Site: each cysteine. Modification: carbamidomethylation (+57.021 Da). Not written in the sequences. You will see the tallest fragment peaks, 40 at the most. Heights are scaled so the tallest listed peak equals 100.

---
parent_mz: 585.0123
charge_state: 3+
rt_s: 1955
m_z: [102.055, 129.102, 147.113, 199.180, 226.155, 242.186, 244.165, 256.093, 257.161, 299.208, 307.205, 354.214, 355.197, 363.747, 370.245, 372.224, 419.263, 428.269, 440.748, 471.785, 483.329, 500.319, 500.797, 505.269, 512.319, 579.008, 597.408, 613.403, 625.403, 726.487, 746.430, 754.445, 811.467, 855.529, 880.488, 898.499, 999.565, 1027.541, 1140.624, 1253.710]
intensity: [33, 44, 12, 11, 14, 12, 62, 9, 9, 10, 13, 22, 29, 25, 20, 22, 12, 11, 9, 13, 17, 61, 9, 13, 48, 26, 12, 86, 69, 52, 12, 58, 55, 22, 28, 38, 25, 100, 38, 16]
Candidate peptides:
1) IRELLEGSELIKQPK [99%]
Modified residues: none; Chemical formula: C78H137N21O24; Precursor mass error: +0.3 ppm; Cleavages seen: 11 of 14; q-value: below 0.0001; Order not fixed by the main ion series: I1-L4
Peak annotations:
imm E: 102.055
y1-H2O: 129.102
y1: 147.113
y2-H2O: 226.155
int. IK: 242.186
y2: 244.165
int. KQ: 257.161
y5^2+: 307.205
y3-H2O: 354.214
y3-NH3: 355.197
y6^2+: 363.747
int. IKQ: 370.245
y3: 372.224
y7-H2O^2+: 419.263
y7^2+: 428.269
b8-H2O^2+: 440.748
y8^2+: 471.785
int. LIKQ: 483.329
y4: 500.319
b9-H2O^2+: 505.269
b4: 512.319
precursor-H2O^3+: 579.008
a5: 597.408
y5: 613.403
b5: 625.403
y6: 726.487
b13-H2O^2+: 746.430
b6: 754.445
b7: 811.467
y7: 855.529
b8-H2O: 880.488
b8: 898.499
b9: 1027.541
b10: 1140.624
b11: 1253.710

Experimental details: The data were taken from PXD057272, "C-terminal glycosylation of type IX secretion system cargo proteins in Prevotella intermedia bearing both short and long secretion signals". Origin (species): Prevotella intermedia ATCC 25611 = DSM 20706. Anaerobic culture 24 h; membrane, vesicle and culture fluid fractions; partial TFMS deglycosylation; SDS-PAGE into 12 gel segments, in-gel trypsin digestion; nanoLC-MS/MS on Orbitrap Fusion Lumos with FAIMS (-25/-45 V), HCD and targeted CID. Recorded for this sample: strain: ATCC 25611; medium: brain-heart infusion and tryptic soy broth with hemin, vitamin K and cysteine; time: 24 h growth. The digest was prepared with trypsin. Instrument used: Orbitrap Fusion Lumos.